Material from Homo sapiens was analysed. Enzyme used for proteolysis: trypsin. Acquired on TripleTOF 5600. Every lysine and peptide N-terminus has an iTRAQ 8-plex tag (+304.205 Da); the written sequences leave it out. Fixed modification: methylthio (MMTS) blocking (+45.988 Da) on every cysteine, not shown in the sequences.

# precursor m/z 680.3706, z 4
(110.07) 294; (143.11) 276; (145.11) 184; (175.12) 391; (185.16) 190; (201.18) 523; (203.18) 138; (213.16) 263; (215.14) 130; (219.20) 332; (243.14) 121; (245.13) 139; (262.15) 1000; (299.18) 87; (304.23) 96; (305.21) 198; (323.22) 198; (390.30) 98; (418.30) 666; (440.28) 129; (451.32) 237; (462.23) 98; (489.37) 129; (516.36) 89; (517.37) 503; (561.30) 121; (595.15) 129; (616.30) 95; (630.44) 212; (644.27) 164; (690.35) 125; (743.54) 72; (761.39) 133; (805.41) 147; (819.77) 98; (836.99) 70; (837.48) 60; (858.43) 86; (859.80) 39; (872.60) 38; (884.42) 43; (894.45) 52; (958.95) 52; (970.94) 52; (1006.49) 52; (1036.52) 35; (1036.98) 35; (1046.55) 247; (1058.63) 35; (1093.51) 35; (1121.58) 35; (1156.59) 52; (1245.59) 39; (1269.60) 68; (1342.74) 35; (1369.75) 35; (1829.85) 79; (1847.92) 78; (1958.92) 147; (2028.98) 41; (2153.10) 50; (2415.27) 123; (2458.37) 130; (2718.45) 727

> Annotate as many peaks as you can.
{"262.15": "y2", "2718.45": "parent", "418.30": "b1", "517.37": "b2", "175.12": "y1", "630.44": "b3", "1958.92": "y17-NH3", "761.39": "y7", "489.37": "a2", "690.35": "y6", "561.30": "y5", "819.77": "b19+++", "390.30": "a1", "462.23": "y4", "616.30": "y16+++", "1829.85": "y16-NH3", "743.54": "b4", "1245.59": "y11-NH3", "1036.52": "y18-NH3++", "1058.63": "b7"}

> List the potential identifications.
LVILEGELERSEERAEVAESR
Estimated confidence: 0.99
Runners-up: none

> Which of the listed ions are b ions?
b1, b2, b3, b4, b7 and b19.

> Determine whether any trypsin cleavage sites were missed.
Total missed: 2 (after R10 and R14).

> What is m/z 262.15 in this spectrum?
The m/z 262.15 peak is y2, meaning the last 2 residues (SR), charge 1+.